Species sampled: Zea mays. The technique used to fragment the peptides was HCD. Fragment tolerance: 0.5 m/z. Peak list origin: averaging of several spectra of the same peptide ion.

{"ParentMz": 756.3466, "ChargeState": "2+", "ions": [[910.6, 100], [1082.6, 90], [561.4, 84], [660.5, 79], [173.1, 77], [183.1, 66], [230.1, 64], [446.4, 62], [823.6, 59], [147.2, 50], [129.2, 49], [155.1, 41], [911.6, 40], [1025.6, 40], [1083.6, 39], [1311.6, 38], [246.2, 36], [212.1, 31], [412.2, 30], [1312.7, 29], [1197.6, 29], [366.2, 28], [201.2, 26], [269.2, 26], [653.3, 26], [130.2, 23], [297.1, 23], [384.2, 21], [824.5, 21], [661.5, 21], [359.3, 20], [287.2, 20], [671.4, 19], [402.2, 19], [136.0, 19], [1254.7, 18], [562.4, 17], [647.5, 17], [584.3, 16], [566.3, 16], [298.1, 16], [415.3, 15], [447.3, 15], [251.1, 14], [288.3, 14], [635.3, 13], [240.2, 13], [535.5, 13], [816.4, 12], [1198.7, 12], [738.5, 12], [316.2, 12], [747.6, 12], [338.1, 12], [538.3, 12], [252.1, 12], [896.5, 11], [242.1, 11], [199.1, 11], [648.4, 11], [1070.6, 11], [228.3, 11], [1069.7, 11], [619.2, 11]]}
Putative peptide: EAGGDGDSYVDSLVK (99%)
Chemical formula: C63H98N16O27
Monoisotopic mass: 1510.6787 Da
Matched intensity: 74%
Order taken from the database: E1-A2
Peak identities: 129.2: y_1-H2O, 136.0: imm Y, 147.2: y_1, 173.1: a_2, 183.1: b_2-H2O, 201.2: b_2, 228.3: y_2-H2O, 230.1: a_3, 240.2: b_3-H2O, 246.2: y_2, 287.2: a_4, 297.1: b_4-H2O, 359.3: y_3, 402.2: a_5, 412.2: b_5-H2O or y_7^2, 446.4: y_4, 447.3: y_4 iso1, 561.4: y_5, 562.4: y_5 iso1, 584.3: b_7-H2O, 660.5: y_6, 661.5: y_6 iso1, 747.6: precursor-H2O^2, 823.6: y_7, 824.5: y_7 iso1, 910.6: y_8, 911.6: y_8 iso1, 1025.6: y_9, 1082.6: y_10, 1083.6: y_10 iso1, 1197.6: y_11, 1198.7: y_11 iso1, 1254.7: y_12, 1311.6: y_13, 1312.7: y_13 iso1